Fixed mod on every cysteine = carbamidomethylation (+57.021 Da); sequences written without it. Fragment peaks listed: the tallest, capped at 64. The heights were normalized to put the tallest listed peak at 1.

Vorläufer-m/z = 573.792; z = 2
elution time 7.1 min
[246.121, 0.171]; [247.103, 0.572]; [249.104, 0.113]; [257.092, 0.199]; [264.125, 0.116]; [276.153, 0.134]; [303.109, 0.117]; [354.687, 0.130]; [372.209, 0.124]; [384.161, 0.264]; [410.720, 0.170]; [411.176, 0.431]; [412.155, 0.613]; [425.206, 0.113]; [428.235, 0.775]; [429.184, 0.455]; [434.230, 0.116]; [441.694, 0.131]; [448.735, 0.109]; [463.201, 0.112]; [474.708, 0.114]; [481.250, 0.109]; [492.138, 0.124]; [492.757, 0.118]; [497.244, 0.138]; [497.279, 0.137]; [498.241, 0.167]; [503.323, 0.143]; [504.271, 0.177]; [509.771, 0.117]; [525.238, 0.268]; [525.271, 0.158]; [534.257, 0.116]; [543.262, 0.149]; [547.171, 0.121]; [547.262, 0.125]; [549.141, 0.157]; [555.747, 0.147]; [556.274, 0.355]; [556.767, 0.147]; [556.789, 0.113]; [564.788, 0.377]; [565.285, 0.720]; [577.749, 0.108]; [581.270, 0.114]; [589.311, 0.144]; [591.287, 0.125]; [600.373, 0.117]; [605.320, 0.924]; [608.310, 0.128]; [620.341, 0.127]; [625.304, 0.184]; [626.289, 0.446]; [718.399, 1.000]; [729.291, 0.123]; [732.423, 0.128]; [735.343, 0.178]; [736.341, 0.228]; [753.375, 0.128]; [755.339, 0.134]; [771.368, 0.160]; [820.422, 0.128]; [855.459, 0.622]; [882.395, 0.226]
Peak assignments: 718.399 = y6, 605.320 = y5, 428.235 = y7 2+, 565.285 = prec-NH3 2+, 855.459 = y7, 412.155 = b3-NH3, 429.184 = b3, 626.289 = b5-NH3, 411.176 = b3-H2O, 564.788 = prec-H2O 2+, 525.238 = b4-NH3, 882.395 = b7-NH3, 625.304 = b5-H2O, 504.271 = y4, 771.368 = b6, 509.771 = y8 2+
Sequence: QYHLTQQTK (0.99)
Modifications: none; Bonds covered: 6 of 8; Specificity: one end was not made by the enzyme

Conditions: Experimental condition: organism: Macaca fascicularis; material: sperm. The protease here was trypsin. Mass spectrometer used: timsTOF Pro.